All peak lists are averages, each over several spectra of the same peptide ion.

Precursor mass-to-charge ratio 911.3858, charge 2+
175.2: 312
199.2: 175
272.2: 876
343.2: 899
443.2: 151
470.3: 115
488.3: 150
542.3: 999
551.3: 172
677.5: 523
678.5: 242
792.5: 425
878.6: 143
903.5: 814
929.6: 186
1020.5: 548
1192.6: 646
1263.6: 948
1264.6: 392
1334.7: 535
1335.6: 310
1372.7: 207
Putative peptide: C[Carbamidomethyl]QAQAAGDLDDAHYMR
Reliability: probable
Close rivals: -
Molecular formula: C73H112N24O27S2 | Theoretical neutral mass: 1820.7570 Da | Cleavages seen: 7 of 15 | Protein match: Riboflavin biosynthesis protein PYRD, chloroplastic (PYRD, B6TRH4) | Organism: Zea mays | Stretches of unproven order: C1-Q4, G7-D8, L9-D10, A12-M15
Annotated peaks:
| m/z | ion |
|---|---|
| 175.2 | y1+ |
| 272.2 | b2-NH3+ |
| 343.2 | b3-NH3+ |
| 470.3 | b4-H2O+ |
| 488.3 | b4+ |
| 542.3 | b5-NH3+ |
| 677.5 | y5+ |
| 678.5 | y5+ isotope |
| 792.5 | y6+ |
| 1020.5 | y8+ |
| 1192.6 | y10+ |
| 1263.6 | y11+ |
| 1264.6 | y11+ isotope |
| 1334.7 | y12+ |
| 1335.6 | y12+ isotope |

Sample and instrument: organism=Zea mays. Dissociation method: HCD. Fragments were measured at unit resolution, so match them within 0.5 m/z.